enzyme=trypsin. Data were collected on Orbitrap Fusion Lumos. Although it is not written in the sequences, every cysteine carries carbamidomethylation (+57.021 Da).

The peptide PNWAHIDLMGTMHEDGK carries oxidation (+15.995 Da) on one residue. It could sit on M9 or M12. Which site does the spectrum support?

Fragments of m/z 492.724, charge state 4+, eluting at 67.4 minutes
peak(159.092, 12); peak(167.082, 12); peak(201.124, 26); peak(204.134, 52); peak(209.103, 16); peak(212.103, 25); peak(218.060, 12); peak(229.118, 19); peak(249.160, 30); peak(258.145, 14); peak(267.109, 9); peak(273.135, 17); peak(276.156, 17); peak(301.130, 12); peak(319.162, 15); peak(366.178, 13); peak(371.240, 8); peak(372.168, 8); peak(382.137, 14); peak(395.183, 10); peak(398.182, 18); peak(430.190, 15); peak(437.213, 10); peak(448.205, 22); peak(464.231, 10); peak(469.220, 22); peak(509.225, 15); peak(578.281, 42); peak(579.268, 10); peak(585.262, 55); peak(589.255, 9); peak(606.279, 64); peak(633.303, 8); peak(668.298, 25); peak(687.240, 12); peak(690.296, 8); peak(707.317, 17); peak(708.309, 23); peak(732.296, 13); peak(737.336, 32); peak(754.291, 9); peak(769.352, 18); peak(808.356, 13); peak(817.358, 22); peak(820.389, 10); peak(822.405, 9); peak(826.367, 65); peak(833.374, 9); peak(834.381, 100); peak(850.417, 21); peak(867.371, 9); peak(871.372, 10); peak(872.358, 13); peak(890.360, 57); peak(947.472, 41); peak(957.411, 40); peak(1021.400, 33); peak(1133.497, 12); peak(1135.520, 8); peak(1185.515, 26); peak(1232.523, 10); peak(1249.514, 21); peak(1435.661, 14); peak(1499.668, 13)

Localized to M12: PNWAHIDLMGTM[Oxidation]HEDGK. It is M12, and not M9, that fits y6 at 732.296, y8 at 890.360 and b10 at 1135.520.

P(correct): 0.99
Fragment matches: 159.092: imm W; 201.124: int. ID-CO; 204.134: y2; 209.103: int. AH; 212.103: b2; 229.118: int. ID; 267.109: int. HE; 273.135: int. NW-CO; 301.130: int. NW; 319.162: y3; 366.178: int. HID; 372.168: int. NWA; 382.137: int. HED; 395.183: int. WAH; 398.182: b3; 430.190: y4-H2O; 437.213: int. AHID; 448.205: y4; 469.220: b4; 509.225: int. NWAH; 578.281: a5; 585.262: y5; 589.255: b5-NH3; 606.279: b5; 668.298: y6-CH4SO; 732.296: y6; 769.352: y7-CH4SO; 817.358: b7-NH3; 826.367: y8-CH4SO; 834.381: b7; 872.358: y8-H2O; 890.360: y8; 947.472: b8; 957.411: y9-CH4SO; 1021.400: y9; 1135.520: b10; 1185.515: y11-CH4SO; 1249.514: y11; 1435.661: y13-CH4SO; 1499.668: y13